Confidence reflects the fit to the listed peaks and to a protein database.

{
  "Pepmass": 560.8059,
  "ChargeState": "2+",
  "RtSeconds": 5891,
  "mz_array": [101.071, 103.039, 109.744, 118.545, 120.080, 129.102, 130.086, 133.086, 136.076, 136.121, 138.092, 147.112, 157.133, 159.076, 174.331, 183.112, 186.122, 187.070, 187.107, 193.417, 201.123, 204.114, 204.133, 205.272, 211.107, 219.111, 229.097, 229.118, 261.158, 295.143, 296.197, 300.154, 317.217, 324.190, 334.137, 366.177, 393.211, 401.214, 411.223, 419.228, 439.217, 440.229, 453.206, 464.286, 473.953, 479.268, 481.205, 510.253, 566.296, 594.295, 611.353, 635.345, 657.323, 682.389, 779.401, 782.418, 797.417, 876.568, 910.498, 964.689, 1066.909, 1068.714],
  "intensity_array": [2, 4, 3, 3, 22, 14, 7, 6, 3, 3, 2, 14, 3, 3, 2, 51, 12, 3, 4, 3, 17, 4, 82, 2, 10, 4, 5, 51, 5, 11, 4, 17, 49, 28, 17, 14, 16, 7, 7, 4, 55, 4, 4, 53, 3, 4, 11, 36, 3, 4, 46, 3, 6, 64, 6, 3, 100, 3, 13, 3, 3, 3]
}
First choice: [-17.0265]-QVLDAFFLGK
P(correct): 99%
Lower-ranked matches: -
Mods: cyclisation to pyroglutamate on the N-terminus; Formula: C55H81N11O14; Calculated mass: 1119.5964 Da; Error: +0.7 ppm; Matched intensity: 89%; Backbone bonds with an ion: 8 of 9; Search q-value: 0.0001; Precursor neutral mass: 1119.597 Da; Residues the ladder does not order: Q1-V2
Peaks accounted for:
y1 147.11
y2 204.13
y3 317.22
y4 464.29
y5 611.35
y6 682.39
y7 797.42
y8 910.50
b2 211.11
b3 324.19
b4 439.22
b5 510.25
b6 657.32
y1-H2O 129.10
y1-NH3 130.09
y2-H2O 186.12
y2-NH3 187.11
y7-H2O 779.40
a2 183.11
a3 296.20
a4 411.22
int DA-CO 159.08
int DA 187.07
int LD-CO 201.12
int AF 219.11
int LD 229.12
int FL 261.16
int FF 295.14
int LDA 300.15
int DAF 334.14
int AFF 366.18
int DAFF 481.21
imm(Q) 101.07
imm(F) 120.08

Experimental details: Sample source (organism): Marchantia polymorpha. Sample conditions: run type: fraction series; material: thallus with rhizoids; pooled conditions: Tak-1, Tak-2, Mpfer-1, Mpmri-1; extract: strong cation exchange fractionation; fraction: SCX fraction 6. Proteins were subjected to digestion with trypsin. The instrument in this experiment was Q Exactive Plus; ions were fragmented by HCD.